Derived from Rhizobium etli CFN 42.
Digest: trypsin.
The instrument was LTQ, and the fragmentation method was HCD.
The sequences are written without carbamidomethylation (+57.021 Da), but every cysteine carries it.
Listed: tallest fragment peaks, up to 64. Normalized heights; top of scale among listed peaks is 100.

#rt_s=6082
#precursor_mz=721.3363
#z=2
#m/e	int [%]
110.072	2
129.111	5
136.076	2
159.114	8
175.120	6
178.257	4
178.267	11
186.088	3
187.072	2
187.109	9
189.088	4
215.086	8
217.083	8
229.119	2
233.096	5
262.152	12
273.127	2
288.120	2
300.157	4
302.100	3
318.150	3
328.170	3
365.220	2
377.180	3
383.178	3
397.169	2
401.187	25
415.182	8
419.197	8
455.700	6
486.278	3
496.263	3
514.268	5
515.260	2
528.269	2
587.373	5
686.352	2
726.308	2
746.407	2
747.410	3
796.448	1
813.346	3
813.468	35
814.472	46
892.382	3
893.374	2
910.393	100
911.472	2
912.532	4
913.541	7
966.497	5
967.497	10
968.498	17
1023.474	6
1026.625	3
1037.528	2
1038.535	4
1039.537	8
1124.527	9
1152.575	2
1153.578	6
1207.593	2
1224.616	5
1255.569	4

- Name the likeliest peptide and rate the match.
  SVMTIPSYADDSR, probability 99%

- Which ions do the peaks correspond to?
  136.08 -> imm(Y) | 159.11 -> a2 | 175.12 -> y1 | 187.07 -> internal AD | 187.11 -> b2 | 215.09 -> internal MT-H2O | 233.10 -> internal MT | 262.15 -> y2 | 302.10 -> internal ADD | 318.15 -> b3 | 377.18 -> y3 | 401.19 -> b4-H2O | 419.20 -> b4 | 455.70 -> y8++ | 514.27 -> b5-H2O | 726.31 -> y6 | 813.35 -> y7 | 892.38 -> y8-H2O | 893.37 -> y8-NH3 | 910.39 -> y8 | 1023.47 -> y9 | 1124.53 -> y10 | 1255.57 -> y11

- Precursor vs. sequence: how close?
  The calculated m/z comes out at 721.3350, for an error of +1.8 ppm.

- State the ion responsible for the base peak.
  That peak, m/z 910.393, is y8: the last 8 residues (PSYADDSR), charge 1+.

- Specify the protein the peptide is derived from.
  DNA-directed DNA polymerase (RHE_CH04118, Q2K2S5), residues 135 to 147.

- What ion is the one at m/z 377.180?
  mz=377.180; ion=y3; description=the last 3 residues (DSR), charge 1+